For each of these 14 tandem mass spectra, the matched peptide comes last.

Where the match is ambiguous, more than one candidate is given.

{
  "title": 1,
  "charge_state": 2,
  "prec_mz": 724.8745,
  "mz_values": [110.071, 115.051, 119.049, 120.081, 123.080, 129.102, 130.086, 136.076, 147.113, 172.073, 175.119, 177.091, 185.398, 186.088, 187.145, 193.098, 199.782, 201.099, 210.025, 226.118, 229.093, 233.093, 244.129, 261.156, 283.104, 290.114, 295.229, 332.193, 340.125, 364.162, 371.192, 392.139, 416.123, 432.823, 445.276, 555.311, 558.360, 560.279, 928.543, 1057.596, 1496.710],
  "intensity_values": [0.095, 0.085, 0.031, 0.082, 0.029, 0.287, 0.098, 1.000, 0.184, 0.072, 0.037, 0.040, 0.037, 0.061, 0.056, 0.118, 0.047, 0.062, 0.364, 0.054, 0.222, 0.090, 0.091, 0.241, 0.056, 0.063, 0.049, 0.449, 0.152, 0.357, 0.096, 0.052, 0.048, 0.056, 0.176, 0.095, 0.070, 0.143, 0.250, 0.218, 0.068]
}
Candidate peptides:
1. GGGGYEGAEILIANK [firm, 99%]
Bonds covered: 10 of 14; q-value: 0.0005; Protein: HNH nuclease domain-containing protein (Synpcc7942_2307, Q31KT2)
Fragment ions: 115.051 b2, 129.102 y1-H2O, 130.086 y1-NH3, 136.076 imm(Y), 147.113 y1, 172.073 b3, 186.088 int. AN, 201.099 a4, 229.093 b4, 244.129 y2-NH3, 261.156 y2, 332.193 y3, 371.192 int. GAEI, 445.276 y4, 558.360 y5, 928.543 y9, 1057.596 y10

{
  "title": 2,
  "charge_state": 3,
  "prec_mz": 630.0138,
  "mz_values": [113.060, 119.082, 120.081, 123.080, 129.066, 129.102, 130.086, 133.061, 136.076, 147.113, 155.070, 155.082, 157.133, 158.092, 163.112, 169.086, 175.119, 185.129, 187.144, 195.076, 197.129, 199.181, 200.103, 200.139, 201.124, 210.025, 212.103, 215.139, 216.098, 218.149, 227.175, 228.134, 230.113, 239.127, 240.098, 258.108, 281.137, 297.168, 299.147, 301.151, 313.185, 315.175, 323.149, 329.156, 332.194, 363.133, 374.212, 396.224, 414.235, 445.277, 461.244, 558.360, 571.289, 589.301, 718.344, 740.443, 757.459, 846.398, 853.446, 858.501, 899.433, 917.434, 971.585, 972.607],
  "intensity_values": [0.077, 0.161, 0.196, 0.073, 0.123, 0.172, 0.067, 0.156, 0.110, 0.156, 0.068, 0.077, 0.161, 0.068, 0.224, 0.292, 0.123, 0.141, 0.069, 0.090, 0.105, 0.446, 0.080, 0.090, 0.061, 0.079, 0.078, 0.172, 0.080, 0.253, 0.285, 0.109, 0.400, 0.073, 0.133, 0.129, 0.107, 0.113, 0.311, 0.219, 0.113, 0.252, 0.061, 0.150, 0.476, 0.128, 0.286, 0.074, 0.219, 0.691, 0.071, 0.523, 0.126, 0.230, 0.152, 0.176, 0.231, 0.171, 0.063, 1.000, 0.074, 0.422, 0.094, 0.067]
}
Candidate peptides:
1. LLM[+15.9949]SQEQAITQAILNAK [firm, 99%]
Bonds covered: 14 of 16; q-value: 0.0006; Protein: HNH nuclease domain-containing protein (Synpcc7942_2307, Q31KT2)
Fragment ions: 129.102 y1-H2O, 130.086 y1-NH3, 147.113 y1, 157.133 int. AI-CO, 185.129 int. AI, 187.144 int. IT-CO, 197.129 int. IT-H2O, 199.181 a2, 200.103 int. QA, 200.139 y2-H2O, 201.124 y2-NH3, 212.103 int. TQ-H2O, 215.139 int. IT, 216.098 int. SQ, 218.149 y2, 227.175 b2, 228.134 int. LN, 230.113 int. TQ, 240.098 int. QE-H2O, 258.108 int. QE, 301.151 int. TQA, 313.185 int. QAI, 332.194 y3, 363.133 int. M[+15.9949]SQ, 374.212 b3, 414.235 int. QAIT, 445.277 y4, 461.244 b4, 558.360 y5, 571.289 b5-H2O, 589.301 b5, 718.344 b6, 740.443 y7-NH3, 757.459 y7, 846.398 b7, 853.446 b8-CH4SO, 858.501 y8, 899.433 b8-H2O, 917.434 b8, 971.585 y9

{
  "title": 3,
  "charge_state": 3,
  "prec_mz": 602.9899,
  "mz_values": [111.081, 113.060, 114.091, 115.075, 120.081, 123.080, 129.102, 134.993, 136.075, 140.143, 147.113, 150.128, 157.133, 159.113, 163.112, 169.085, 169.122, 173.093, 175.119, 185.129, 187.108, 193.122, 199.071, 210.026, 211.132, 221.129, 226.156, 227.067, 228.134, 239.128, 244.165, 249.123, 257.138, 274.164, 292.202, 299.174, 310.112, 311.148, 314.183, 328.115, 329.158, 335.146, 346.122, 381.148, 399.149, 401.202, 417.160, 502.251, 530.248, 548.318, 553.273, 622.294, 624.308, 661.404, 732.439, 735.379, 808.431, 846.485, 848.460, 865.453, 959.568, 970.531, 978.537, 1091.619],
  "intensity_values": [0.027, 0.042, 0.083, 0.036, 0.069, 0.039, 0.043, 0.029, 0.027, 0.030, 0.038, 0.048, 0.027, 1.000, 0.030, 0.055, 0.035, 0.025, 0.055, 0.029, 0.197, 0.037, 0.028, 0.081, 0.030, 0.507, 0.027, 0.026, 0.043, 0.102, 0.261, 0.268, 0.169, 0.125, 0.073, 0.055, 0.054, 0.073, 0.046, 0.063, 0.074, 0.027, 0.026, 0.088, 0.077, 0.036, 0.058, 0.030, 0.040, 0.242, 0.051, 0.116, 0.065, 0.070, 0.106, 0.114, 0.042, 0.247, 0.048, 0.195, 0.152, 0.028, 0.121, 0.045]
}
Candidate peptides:
1. SVEDTAILLGAIAGHDPK [firm, 99%]
Bonds covered: 9 of 17; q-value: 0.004
Fragment ions: 129.102 y1-H2O, 147.113 y1, 159.113 a2, 187.108 b2, 226.156 y2-H2O, 244.165 y2, 310.112 int. GHD, 328.115 int. EDT-H2O, 346.122 int. EDT, 401.202 int. DTAI, 417.160 int. EDTA, 553.273 y5, 624.308 y6, 808.431 y8, 865.453 y9, 978.537 y10, 1091.619 y11

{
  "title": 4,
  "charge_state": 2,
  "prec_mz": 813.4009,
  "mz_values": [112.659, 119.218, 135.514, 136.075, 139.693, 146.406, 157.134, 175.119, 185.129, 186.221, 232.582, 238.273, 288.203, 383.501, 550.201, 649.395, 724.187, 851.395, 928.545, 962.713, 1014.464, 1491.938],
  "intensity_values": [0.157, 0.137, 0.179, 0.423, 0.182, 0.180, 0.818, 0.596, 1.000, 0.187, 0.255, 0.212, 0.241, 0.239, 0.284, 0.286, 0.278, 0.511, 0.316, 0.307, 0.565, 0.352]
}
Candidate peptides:
1. ALVGGVDYQASQFDR [good, 90%]
Bonds covered: 4 of 14; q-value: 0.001
Fragment ions: 136.075 imm(Y), 157.134 a2, 175.119 y1, 185.129 b2, 851.395 y7, 1014.464 y8

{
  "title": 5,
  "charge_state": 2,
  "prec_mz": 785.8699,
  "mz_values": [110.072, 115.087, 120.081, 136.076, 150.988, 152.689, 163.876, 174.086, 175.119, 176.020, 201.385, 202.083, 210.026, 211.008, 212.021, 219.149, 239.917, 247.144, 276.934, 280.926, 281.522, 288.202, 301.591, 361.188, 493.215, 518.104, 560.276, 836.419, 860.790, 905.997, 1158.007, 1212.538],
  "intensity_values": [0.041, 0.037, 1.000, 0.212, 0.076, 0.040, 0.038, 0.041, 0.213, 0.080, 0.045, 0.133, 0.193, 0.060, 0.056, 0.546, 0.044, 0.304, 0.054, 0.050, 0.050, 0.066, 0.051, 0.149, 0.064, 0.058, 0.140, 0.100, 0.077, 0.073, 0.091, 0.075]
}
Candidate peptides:
1. FVNSGTEAC[+57.0215]M[+15.9949]AVLR [good, 90%]
Bonds covered: 5 of 13; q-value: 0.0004
Fragment ions: 120.081 imm(F), 174.086 int. NS-CO, 175.119 y1, 202.083 int. NS, 219.149 a2, 247.144 b2, 288.202 y2, 361.188 b3, 836.419 y7

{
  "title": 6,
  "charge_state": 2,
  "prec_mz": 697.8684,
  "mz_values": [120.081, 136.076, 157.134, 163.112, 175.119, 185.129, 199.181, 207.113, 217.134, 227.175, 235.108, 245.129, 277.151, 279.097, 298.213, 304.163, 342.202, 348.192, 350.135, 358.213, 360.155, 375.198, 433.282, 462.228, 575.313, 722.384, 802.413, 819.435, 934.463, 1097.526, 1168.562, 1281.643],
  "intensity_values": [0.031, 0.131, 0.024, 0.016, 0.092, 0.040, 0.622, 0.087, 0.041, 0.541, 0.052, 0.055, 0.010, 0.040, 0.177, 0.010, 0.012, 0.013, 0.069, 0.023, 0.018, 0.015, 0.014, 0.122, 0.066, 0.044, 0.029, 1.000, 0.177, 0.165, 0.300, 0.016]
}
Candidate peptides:
1. LLAYDPFISAER [firm, 99%]
Bonds covered: 11 of 11; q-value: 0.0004; Protein: D-3-phosphoglycerate dehydrogenase (Synpcc7942_1501, Q31N38)
Fragment ions: 120.081 imm(F), 136.076 imm(Y), 157.134 int. LA-CO, 175.119 y1, 185.129 int. LA, 199.181 a2, 207.113 int. AY-CO, 217.134 int. PF-CO, 227.175 b2, 235.108 int. AY, 245.129 int. PF, 279.097 int. YD, 298.213 b3, 304.163 y2, 348.192 int. LAY, 350.135 int. AYD, 358.213 int. PFI, 360.155 int. DPF, 375.198 y3, 462.228 y4, 575.313 y5, 722.384 y6, 802.413 b7-H2O, 819.435 y7, 934.463 y8, 1097.526 y9, 1168.562 y10, 1281.643 y11

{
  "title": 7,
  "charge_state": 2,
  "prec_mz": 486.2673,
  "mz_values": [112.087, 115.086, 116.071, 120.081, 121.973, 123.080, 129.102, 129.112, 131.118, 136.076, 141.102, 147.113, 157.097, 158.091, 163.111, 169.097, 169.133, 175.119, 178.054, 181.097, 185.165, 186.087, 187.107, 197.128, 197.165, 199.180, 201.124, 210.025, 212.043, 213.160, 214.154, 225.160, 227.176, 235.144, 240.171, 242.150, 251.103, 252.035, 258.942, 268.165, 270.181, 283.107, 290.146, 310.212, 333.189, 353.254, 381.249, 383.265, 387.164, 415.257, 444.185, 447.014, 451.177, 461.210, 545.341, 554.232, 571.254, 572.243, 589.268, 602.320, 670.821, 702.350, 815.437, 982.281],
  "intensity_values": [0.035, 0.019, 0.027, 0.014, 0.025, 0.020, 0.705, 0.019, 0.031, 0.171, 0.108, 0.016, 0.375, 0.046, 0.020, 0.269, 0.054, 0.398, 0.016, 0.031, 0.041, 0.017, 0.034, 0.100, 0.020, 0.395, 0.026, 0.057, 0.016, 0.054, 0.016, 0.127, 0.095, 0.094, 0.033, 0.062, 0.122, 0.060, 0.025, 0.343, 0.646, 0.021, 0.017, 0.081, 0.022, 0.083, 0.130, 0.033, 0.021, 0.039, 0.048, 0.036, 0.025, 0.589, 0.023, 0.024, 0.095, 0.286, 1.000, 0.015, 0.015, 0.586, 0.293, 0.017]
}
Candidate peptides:
1. GVLIQGNDR [firm, 99%]
Bonds covered: 6 of 8; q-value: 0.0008; Protein: Elongation factor G (fusA, Q31PV4)
Fragment ions: 112.087 imm(R-NH3), 129.102 a2, 129.112 imm(R), 157.097 b2, 158.091 y1-NH3, 175.119 y1, 185.165 int. VL-CO, 186.087 int. QG, 199.180 int. LI-CO, 213.160 int. VL, 214.154 int. IQ-CO, 227.176 int. LI, 242.150 int. IQ, 270.181 b3, 290.146 y2, 383.265 b4, 387.164 y3-NH3, 444.185 y4-NH3, 461.210 y4, 571.254 y5-H2O, 572.243 y5-NH3, 589.268 y5, 702.350 y6, 815.437 y7

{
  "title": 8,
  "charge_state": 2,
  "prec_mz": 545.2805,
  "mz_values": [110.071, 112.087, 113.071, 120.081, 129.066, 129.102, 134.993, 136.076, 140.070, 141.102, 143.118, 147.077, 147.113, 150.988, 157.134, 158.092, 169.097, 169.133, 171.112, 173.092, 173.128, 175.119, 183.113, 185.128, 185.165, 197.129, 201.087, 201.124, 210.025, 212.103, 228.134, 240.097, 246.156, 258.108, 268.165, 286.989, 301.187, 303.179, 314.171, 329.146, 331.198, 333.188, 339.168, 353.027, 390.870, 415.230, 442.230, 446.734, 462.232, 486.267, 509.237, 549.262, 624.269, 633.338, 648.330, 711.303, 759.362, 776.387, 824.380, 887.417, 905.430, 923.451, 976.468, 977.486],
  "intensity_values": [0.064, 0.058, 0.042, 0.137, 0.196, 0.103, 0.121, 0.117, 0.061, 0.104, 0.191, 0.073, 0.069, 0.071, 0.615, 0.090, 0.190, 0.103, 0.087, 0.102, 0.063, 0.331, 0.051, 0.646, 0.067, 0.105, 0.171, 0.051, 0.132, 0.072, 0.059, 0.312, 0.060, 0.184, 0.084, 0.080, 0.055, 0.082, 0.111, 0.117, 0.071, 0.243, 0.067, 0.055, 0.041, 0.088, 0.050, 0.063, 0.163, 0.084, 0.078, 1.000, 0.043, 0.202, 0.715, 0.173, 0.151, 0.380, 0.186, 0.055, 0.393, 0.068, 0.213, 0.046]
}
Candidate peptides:
1. LAEQVSESAR [firm, 99%]
Bonds covered: 9 of 9; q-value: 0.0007
Fragment ions: 112.087 imm(R-NH3), 157.134 a2, 158.092 y1-NH3, 173.092 int. AE-CO, 175.119 y1, 185.128 b2, 201.087 int. AE, 228.134 int. QV, 240.097 int. EQ-H2O, 246.156 y2, 258.108 int. EQ, 314.171 b3, 329.146 int. AEQ, 333.188 y3, 442.230 b4, 462.232 y4, 549.262 y5, 648.330 y6, 759.362 y7-NH3, 776.387 y7, 887.417 y8-H2O, 905.430 y8, 976.468 y9

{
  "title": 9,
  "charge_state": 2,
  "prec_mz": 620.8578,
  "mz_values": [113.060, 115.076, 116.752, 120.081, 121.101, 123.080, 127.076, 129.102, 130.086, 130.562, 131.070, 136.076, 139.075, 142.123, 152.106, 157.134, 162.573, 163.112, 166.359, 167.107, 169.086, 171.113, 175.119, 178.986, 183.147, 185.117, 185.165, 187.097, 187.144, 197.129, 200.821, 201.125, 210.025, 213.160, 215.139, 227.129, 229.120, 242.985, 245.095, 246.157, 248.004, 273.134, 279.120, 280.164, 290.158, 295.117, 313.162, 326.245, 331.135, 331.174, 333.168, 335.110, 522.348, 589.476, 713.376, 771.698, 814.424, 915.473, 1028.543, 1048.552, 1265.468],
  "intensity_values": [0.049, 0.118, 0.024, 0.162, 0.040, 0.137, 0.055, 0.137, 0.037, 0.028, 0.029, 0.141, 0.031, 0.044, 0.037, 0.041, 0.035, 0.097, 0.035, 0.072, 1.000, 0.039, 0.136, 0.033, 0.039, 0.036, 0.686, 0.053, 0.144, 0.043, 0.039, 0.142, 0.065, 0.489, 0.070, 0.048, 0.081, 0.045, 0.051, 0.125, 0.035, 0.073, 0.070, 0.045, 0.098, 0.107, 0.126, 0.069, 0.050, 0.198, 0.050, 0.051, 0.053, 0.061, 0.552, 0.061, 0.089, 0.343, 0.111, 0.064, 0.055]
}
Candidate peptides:
1. LVLTTPAC[+57.0215]PLR [firm, 99%]
Bonds covered: 5 of 10; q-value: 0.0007; Protein: Iron-sulfur cluster carrier protein (Synpcc7942_1105, Q31P84)
Fragment ions: 175.119 y1, 185.165 a2, 213.160 b2, 326.245 b3, 713.376 y6, 814.424 y7, 915.473 y8

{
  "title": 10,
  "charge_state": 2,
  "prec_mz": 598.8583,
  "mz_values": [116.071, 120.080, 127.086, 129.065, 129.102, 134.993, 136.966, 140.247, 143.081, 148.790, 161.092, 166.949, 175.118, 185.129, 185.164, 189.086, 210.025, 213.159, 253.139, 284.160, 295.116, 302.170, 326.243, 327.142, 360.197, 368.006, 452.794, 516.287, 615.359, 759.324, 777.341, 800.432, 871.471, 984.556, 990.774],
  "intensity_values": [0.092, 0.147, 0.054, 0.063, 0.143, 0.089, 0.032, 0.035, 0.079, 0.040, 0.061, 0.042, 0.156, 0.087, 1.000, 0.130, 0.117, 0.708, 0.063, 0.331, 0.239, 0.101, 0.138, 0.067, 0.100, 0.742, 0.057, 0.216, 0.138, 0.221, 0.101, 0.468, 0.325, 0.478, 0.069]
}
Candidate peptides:
1. VILAGQVGVANR [firm, 99%]
Bonds covered: 7 of 11; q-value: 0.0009; Protein: UDP-3-O-acylglucosamine N-acyltransferase (lpxD, Q31N90)
Fragment ions: 129.065 int. AG, 175.118 y1, 185.129 int. LA, 185.164 a2, 213.159 b2, 326.243 b3, 360.197 y3, 516.287 y5, 615.359 y6, 800.432 y8, 871.471 y9, 984.556 y10

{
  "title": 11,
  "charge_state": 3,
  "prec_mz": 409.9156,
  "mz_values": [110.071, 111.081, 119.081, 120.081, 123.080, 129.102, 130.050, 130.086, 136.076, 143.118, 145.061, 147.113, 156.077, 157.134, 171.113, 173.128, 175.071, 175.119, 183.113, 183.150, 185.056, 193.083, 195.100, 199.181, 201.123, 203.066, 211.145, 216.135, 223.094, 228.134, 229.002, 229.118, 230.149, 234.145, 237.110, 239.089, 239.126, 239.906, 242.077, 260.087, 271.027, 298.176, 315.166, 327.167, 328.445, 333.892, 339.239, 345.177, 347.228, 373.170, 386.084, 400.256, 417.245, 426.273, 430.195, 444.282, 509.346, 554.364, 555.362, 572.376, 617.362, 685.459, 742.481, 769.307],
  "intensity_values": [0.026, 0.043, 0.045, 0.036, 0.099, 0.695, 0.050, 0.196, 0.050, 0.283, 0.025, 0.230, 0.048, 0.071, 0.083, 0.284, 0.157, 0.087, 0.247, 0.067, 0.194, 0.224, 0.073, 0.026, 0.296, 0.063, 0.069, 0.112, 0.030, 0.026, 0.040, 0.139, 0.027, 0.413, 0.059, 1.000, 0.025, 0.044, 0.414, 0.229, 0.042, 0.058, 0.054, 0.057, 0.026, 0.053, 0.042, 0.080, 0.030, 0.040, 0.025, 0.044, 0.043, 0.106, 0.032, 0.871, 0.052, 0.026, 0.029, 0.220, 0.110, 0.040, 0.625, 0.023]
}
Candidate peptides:
1. LDSGIGIKPISK [firm, 99%]
Bonds covered: 9 of 11; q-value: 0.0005
Fragment ions: 129.102 y1-H2O, 130.086 y1-NH3, 147.113 y1, 201.123 a2, 216.135 y2-H2O, 228.134 int. GIG, 229.118 b2, 234.145 y2, 242.077 int. DSG-H2O, 260.087 int. DSG, 298.176 int. PIS, 315.166 int. SGIG, 339.239 int. IKP, 345.177 a4, 347.228 y3, 373.170 b4, 426.273 y4-H2O, 444.282 y4, 554.364 y5-H2O, 572.376 y5, 685.459 y6, 742.481 y7

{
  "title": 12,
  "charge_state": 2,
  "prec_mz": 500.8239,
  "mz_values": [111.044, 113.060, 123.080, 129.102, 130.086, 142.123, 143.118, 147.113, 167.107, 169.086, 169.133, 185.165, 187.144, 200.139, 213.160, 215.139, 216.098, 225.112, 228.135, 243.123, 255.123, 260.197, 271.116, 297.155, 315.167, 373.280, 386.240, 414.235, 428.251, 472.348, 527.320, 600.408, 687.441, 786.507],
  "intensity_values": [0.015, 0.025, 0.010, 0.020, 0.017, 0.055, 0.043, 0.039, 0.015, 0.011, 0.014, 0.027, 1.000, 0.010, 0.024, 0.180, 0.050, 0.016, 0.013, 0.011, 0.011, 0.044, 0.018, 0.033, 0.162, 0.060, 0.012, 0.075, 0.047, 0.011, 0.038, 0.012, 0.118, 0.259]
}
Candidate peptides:
1. TIVSQVILK [firm, 99%]
Bonds covered: 7 of 8; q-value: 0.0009; Protein: Allophycocyanin alpha-B chain (syc1273_d, P11390)
Fragment ions: 129.102 y1-H2O, 130.086 y1-NH3, 147.113 y1, 185.165 int. IV-CO, 187.144 a2, 200.139 int. QV-CO, 213.160 int. IV, 215.139 b2, 216.098 int. SQ, 228.135 int. QV, 260.197 y2, 297.155 int. VSQ-H2O, 315.167 int. VSQ, 373.280 y3, 414.235 int. VSQV, 428.251 int. IVSQ, 472.348 y4, 600.408 y5, 687.441 y6, 786.507 y7

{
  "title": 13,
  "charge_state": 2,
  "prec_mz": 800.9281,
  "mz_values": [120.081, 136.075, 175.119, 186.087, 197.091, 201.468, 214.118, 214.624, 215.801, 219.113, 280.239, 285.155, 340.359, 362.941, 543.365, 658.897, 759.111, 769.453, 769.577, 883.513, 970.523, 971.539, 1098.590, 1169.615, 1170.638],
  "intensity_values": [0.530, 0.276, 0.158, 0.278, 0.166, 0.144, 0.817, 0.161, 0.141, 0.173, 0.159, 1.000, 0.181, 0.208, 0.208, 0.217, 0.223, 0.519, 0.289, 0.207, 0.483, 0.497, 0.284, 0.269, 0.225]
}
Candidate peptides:
1. VNAFAQSNPEAAIIR [firm, 99%]
Bonds covered: 9 of 14; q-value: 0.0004; Protein: LL-diaminopimelate aminotransferase (dapL, Q31PY6)
Fragment ions: 120.081 imm(F), 175.119 y1, 186.087 int. NA, 197.091 b2-NH3, 214.118 b2, 219.113 int. AF, 285.155 b3, 543.365 y5, 769.453 y7, 883.513 y8, 970.523 y9, 1098.590 y10, 1169.615 y11

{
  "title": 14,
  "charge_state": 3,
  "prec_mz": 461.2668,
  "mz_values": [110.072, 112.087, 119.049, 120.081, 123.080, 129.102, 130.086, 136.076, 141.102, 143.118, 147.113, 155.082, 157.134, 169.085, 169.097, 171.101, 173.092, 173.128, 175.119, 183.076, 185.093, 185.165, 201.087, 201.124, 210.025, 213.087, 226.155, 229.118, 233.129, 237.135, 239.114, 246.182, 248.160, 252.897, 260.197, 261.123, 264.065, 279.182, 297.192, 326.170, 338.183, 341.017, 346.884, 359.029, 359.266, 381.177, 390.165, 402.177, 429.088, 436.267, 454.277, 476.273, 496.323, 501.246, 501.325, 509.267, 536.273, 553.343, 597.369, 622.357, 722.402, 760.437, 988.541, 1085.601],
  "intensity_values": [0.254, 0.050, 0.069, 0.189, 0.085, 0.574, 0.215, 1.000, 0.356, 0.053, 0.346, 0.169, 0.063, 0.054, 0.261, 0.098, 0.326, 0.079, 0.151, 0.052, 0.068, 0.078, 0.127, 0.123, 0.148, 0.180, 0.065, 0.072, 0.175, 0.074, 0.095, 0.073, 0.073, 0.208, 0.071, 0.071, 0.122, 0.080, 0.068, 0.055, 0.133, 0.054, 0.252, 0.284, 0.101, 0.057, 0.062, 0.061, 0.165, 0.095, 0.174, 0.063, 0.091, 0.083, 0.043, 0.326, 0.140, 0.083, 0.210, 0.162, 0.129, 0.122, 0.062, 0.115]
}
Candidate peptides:
1. KPAPDIYTHVLK [firm, 99%]
Bonds covered: 10 of 11; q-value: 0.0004; Protein: HAD-superfamily hydrolase subfamily IA, variant 3 (Synpcc7942_1885, Q31M04)
Fragment ions: 110.072 imm(H), 129.102 y1-H2O, 130.086 y1-NH3, 136.076 imm(Y), 147.113 y1, 226.155 b2, 260.197 y2, 279.182 b3-H2O, 297.192 b3, 326.170 int. PDI, 338.183 int. THV, 359.266 y3, 381.177 int. PAPD, 402.177 int. YTH, 496.323 y4, 501.246 int. YTHV, 509.267 b5, 597.369 y5, 622.357 b6, 760.437 y6, 988.541 y8, 1085.601 y9

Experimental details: Derived from Synechococcus elongatus PCC 7942 = FACHB-805. The study looks for two-component signaling proteins in Synechococcus elongatus PCC 7942 that may sense sugar or energy status, using a strain engineered to export sucrose (CscB-SPS). Proximity labeling with APEX2 fused to RpaA, CikB, ManS or NblS mapped the protein interactors of each factor against the parent strain without the fusion. The runs here are combined search outputs for each bait-versus-control comparison. Proteolysis was carried out with trypsin. MS instrument: Q Exactive. Peaks come from MaxQuant's processed lists, in which most multiply charged fragments are given as 1+.